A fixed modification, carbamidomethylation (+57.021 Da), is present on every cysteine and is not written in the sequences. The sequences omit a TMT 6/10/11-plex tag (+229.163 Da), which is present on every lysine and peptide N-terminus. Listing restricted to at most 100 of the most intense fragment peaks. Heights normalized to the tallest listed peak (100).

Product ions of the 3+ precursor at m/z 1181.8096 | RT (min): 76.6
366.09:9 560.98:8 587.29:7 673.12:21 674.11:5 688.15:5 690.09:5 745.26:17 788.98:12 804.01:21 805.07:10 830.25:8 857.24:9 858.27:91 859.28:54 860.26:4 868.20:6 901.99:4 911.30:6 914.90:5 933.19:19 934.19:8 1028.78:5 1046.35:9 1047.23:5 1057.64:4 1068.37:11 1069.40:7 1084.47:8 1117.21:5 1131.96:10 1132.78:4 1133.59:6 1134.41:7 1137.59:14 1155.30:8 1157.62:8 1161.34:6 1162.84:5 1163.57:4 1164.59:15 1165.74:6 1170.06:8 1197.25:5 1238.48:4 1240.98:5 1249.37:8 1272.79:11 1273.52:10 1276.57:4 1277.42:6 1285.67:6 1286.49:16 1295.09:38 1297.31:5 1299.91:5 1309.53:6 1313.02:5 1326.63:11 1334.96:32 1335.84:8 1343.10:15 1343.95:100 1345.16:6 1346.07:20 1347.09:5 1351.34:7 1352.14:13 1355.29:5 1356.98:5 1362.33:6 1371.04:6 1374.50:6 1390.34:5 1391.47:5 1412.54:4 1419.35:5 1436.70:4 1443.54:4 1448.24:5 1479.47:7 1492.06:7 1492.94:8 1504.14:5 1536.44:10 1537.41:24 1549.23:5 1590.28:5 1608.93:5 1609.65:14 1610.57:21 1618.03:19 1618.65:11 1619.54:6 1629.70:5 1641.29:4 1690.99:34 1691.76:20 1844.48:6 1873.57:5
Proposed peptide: GASAATGIPLES[Phospho]DEDSNDNDNDLENENCMH
Match confidence: toss-up
Close rivals: GASAATGIPLESDEDS[Phospho]NDNDNDLENENCMH, long shot
From protein: Ubiquitin carboxyl-terminal hydrolase 15 (Usp15, Q8R5H1)
Residues: 950-979
Taxon: Mus musculus
Measured neutral mass: 3542.407 Da
Ion assignments for the leading candidate: y4 560.98, b5 587.29, y5-NH3 673.12, y5-NH3 iso1 674.11, b6 688.15, y5 690.09, b7 745.26, y6 804.01, y6 iso1 805.07, b16-H3PO4²⁺ 857.24, b8 858.27, b8 iso1 859.28, y7 933.19, y7 iso1 934.19, y8 1046.35, y8 iso1 1047.23, b10 or b19-H2O²⁺ 1068.37, y9 1161.34, y20²⁺ 1238.48, b22²⁺ 1249.37, y21²⁺ 1295.09, y22²⁺ 1343.95, y11 1390.34, y11 iso1 1391.47, b13 1479.47, b26²⁺ 1492.06, b27²⁺ 1549.23

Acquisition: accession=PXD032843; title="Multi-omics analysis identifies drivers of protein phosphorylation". Biological source: Mus musculus. Sample details: strain: Collaborative Cross strains (mixed in multiplex); material: liver; treatment: fasted 6 hours; extract: Fe-NTA phosphopeptide enrichment; multiplexed samples: male and female mice of 58 Collaborative Cross strains plus pooled reference. The proteins underwent trypsin digestion. Tandem mass spectra were obtained by CID. MS2 resolution: low (0.5 m/z tolerance).